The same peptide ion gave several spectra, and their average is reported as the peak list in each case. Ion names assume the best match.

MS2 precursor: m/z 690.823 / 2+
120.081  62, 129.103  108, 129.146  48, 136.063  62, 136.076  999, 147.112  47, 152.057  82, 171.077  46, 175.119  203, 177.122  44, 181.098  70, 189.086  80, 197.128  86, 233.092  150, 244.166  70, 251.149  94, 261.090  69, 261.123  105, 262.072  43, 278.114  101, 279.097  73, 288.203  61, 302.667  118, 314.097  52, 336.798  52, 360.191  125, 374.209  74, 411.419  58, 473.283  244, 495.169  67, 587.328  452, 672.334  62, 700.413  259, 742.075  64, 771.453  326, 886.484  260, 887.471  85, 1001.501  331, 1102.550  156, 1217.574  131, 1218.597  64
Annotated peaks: 175.119 y1 | 288.203 y2 | 473.283 y4 | 587.328 y5 | 700.413 y6 | 771.453 y7 | 886.484 y8 | 1001.501 y9 | 1102.550 y10 | 1217.574 y11 | 279.097 b2 | 495.169 b4 | 261.090 b2-H2O | 262.072 b2-NH3 | 136.076 Y immonium | 1218.597 y11 M+1
Shortlist:
1) YN(+0.98)TDDAINANIR 99%
Mods: deamidation on N2; Chemical formula: C57H89N17O23; Calculated mass: 1379.6317 Da

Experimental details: The biological source of the sample is Escherichia coli. The fragments were produced by HCD.